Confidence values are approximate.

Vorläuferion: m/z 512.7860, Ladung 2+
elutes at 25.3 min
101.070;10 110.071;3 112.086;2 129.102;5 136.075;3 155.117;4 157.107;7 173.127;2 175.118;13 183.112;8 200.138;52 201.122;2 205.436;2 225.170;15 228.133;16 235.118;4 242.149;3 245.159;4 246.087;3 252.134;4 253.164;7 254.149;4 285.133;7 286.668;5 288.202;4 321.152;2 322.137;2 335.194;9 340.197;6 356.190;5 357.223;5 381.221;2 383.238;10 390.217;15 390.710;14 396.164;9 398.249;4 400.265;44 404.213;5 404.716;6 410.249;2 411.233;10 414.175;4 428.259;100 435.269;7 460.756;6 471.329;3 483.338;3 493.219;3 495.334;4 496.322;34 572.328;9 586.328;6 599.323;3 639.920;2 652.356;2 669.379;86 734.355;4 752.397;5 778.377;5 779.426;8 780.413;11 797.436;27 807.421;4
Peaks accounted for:
669.379: y_5
200.138: a_2
797.436: y_6
228.133: b_2
390.710: y_6-NH3^2+
175.118: y_1
780.413: y_6-NH3
101.070: immonium Q
572.328: y_4
335.194: y_5^2+
157.107: y_1-H2O
435.269: y_3
356.190: b_3
286.668: y_4^2+
288.202: y_2
110.071: immonium H
652.356: y_5-NH3
112.086: immonium R-NH3
ID: NIQPHFLR
Certainty: 99%
Chemical formula: C47H73N15O11 | Theoretical neutral mass: 1023.5614 Da | Precursor mass error: -3.9 ppm | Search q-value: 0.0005 | Taxon: Flavobacterium johnsoniae | Observed mass: 1023.557 Da | Order not fixed by the main ion series: N1-I2

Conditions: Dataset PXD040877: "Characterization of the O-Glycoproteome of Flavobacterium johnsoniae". The sample originates from Flavobacterium johnsoniae UW101. Sample conditions: strain: UW101; material: soluble fraction; extract: SDS-PAGE gel bands, trypsin digest. enzyme=trypsin. Data were collected on Orbitrap Fusion Lumos.